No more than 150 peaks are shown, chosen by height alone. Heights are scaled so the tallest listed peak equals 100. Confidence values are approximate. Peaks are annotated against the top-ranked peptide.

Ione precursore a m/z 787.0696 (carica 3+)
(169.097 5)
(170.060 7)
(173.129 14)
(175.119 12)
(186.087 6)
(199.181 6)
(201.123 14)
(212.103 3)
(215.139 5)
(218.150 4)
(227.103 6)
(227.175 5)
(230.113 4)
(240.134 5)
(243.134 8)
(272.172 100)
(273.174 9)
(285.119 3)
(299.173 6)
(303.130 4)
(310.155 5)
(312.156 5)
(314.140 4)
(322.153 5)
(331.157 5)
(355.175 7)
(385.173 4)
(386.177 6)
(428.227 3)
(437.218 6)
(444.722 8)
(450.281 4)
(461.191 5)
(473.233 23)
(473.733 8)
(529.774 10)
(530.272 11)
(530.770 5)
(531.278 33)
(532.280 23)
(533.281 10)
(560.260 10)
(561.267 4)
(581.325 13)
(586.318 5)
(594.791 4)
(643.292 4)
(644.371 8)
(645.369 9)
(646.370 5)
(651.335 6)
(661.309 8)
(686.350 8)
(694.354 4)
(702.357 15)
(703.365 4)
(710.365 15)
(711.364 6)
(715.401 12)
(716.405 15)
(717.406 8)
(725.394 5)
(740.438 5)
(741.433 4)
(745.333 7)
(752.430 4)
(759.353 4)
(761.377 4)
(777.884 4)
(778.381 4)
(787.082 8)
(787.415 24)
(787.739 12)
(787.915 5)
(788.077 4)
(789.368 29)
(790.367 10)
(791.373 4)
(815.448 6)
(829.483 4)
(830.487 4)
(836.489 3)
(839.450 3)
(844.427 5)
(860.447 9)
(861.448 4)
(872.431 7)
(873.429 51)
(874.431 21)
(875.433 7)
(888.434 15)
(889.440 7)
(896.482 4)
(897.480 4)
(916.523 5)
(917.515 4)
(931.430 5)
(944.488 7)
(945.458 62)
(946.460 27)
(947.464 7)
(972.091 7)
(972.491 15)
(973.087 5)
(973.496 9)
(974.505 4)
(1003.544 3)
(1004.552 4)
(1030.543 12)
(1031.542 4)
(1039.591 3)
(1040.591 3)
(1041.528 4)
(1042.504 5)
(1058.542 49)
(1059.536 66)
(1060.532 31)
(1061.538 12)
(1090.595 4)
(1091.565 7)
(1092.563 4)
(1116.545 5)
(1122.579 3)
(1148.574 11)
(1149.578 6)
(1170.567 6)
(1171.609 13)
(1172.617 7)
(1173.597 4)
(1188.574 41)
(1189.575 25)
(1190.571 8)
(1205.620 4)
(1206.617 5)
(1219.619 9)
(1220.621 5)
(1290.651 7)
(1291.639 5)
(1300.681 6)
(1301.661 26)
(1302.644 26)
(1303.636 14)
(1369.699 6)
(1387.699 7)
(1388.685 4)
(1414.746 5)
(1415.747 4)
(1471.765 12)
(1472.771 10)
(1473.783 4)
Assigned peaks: y3 +FRK (450.281), y4 +M (581.325), y5 +E (710.365), y6 +Y (873.429), y6++ (437.218), y7 +V (972.491), y8 +S (1059.536), y8++ (530.272), y9 +E (1188.574), y9++ (594.791), y10 +L (1301.661), y10++ (651.335), y11 +L (1414.746), y12 +G (1471.765), b4 (461.191), b5 +V (560.260), b6 +T (661.309), b6++ (331.157), b7 +Q (789.368), b8 +V (888.434), b8++ (444.722), b9 +G (945.458), b9++ (473.233), b10 +L (1058.542), b10++ (529.774), b11++ +L (586.318), b12 +E (1300.681), b13 +S (1387.699), b13++ (694.354), y8-NH3 (1042.504), y9-H2O (1170.567), b6-H2O (643.292), b6-H2O++ (322.153), b13-H2O (1369.699), a7 (761.377), a8 (860.447), a10 (1030.543), VT-CO internal (173.129), LL-CO internal (199.181), VT internal (201.123), TQ-H2O internal (212.103), LE-CO internal (215.139), LL internal (227.175), TQ internal (230.113), LE internal (243.134), b9++ isotope (473.733), y8++ isotope (530.770), b5 isotope (561.267), y5 isotope (711.364), b7 isotope (790.367), b7 2nd isotope (791.373), a8 isotope (861.448), y6 isotope (874.431), y6 2nd isotope (875.433), b8 isotope (889.440), b9 isotope (946.460), b9 2nd isotope (947.464), y7 isotope (973.496), y7 2nd isotope (974.505), a10 isotope (1031.542), y8 isotope (1060.532), y8 2nd isotope (1061.538), y9 isotope (1189.575), y9 2nd isotope (1190.571), y11 isotope (1415.747), y12 isotope (1472.771), y12 2nd isotope (1473.783)
Leading candidate: RGSC(cam)VTQVGLLESVYEMFRK, 99%
Modifications: carbamidomethylation on C4; Formula: C102H167N29O31S2; Monoisotopic mass: 2358.1824 Da; Precursor mass error: +1.9 ppm; Protein: DNA-dependent protein kinase catalytic subunit (PRKDC, P78527); Residues: 1788-1807; Precursor neutral mass: 2358.187 Da; Order taken from the database: R1-C4, F18-K20

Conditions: Species: Homo sapiens. The proteins had been digested by trypsin. Spectra were acquired by HCD fragmentation.